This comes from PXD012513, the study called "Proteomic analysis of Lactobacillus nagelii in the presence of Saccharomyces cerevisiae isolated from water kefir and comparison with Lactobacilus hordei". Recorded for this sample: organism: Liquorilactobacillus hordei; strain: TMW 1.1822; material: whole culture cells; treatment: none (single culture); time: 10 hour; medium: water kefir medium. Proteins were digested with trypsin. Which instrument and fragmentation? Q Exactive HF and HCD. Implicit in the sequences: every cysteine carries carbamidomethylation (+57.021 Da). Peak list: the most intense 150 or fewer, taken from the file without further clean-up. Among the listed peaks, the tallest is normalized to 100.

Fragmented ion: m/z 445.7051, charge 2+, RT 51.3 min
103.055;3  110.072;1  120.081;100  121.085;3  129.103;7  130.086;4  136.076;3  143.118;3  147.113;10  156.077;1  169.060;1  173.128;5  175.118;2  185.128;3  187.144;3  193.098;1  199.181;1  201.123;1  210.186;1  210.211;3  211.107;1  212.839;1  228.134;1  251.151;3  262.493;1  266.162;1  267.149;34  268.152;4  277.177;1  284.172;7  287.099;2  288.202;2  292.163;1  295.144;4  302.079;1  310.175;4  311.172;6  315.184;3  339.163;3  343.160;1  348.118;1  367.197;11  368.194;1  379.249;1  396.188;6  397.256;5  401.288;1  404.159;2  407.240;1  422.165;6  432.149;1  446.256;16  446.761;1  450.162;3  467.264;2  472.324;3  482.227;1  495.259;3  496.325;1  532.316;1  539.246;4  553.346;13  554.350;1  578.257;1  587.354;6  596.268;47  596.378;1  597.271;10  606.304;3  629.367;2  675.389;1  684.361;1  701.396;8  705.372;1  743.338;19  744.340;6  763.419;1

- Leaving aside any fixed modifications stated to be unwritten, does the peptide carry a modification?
  Negative.

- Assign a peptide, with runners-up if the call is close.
  #1 FFGGDGYK [99%]

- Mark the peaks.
  147.113 [y1 +K]; 310.175 [y2 +Y]; 367.197 [y3 +G]; 482.227 [y4 +D]; 539.246 [y5 +G]; 596.268 [y6 +G]; 743.338 [y7 +F]; 295.144 [b2 +FF]; 129.103 [y1-18]; 130.086 [y1-17]; 292.163 [y2-18]; 578.257 [y6-18]; 267.149 [a2]; 287.099 [internal GGDG]; 120.081 [imm(F)]; 136.076 [imm(Y)]; 121.085 [imm(F) M+1]; 268.152 [a2 M+1]; 597.271 [y6 M+1]; 744.340 [y7 M+1]